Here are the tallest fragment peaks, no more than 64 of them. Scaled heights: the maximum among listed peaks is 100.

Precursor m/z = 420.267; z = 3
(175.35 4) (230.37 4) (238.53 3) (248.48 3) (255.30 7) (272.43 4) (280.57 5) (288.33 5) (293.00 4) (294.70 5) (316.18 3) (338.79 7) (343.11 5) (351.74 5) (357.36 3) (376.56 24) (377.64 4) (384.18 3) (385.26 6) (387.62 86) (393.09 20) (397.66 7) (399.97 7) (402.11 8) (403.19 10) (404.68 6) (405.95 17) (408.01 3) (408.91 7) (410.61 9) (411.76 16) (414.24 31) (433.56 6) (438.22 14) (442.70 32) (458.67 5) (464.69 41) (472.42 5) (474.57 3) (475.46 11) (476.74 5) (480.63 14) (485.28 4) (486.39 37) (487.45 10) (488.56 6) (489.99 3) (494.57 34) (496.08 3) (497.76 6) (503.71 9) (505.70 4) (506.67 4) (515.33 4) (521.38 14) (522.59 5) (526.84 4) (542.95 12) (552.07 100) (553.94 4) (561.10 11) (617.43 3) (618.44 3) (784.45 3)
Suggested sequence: [TMT6plex]-K[TMT6plex]ADTLPR
Match probability: 90%
Lower-ranked matches: none
PTMs: a TMT 6/10/11-plex tag on the N-terminus and a TMT 6/10/11-plex tag on K1
Molecular formula: C50[13C]8H101N13[15N]2O15
Explained intensity: 31%
Bond coverage: 4 of 6
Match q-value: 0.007
Protein: Latent-transforming growth factor beta-binding protein 1 (Ltbp1, Q8CG19)
Location: 248-254
Protein's organism: Mus musculus
Measured neutral mass: 1257.779 Da
Interpreted peaks: b3++ (387.62); y4+ (486.39); b5++ (494.57); parent-H2O+++ (414.24); b4++ (438.22); b6++ (542.95); y4+ M+1 (487.45); y3+ (385.26)

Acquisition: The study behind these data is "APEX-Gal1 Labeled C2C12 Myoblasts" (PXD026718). organism=Mus musculus. The sample: strain: C2C12; material: myoblast cells; treatment: APEX-galectin-1 proximity labeling; extract: streptavidin enrichment of biotinylated proteins. Digestion of the proteins employed trypsin. Instrument: Orbitrap Fusion; fragmentation: CID. The fragment scans are low resolution (about ±0.5 m/z).